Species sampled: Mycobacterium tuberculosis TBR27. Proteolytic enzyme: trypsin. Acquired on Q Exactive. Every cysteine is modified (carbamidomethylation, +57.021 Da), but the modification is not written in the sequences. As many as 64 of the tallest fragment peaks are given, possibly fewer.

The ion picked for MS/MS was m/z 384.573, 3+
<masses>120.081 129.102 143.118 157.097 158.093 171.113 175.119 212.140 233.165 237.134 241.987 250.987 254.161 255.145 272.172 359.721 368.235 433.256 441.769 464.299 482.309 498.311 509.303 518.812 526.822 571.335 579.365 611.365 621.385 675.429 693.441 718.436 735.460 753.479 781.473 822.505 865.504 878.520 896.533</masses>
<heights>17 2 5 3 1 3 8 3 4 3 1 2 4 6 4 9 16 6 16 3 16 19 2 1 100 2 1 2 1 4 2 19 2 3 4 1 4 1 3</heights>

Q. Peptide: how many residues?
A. A total of 10 residues.

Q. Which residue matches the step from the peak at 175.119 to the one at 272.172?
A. The gap amounts to 97.053; the matching residue is proline (P) at residue mass 97.053.

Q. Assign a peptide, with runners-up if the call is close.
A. VGLFPRPLPR
Certainty: 0.99

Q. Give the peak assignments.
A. imm(F) at 120.081; a2 at 129.102; int(GL-CO) at 143.118; b2 at 157.097; y1-NH3 at 158.093; int(GL) at 171.113; y1 at 175.119; y2-H2O at 254.161; y2-NH3 at 255.145; y2 at 272.172; y6-NH3^2 at 359.721; y6^2 at 368.235; y7-NH3^2 at 433.256; y7^2 at 441.769; y4-H2O at 464.299; y4 at 482.309; y8^2 at 498.311; y9^2 at 526.822; y5-NH3 at 621.385; y6-NH3 at 718.436; y6 at 735.460; y7-NH3 at 865.504

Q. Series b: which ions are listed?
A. b2.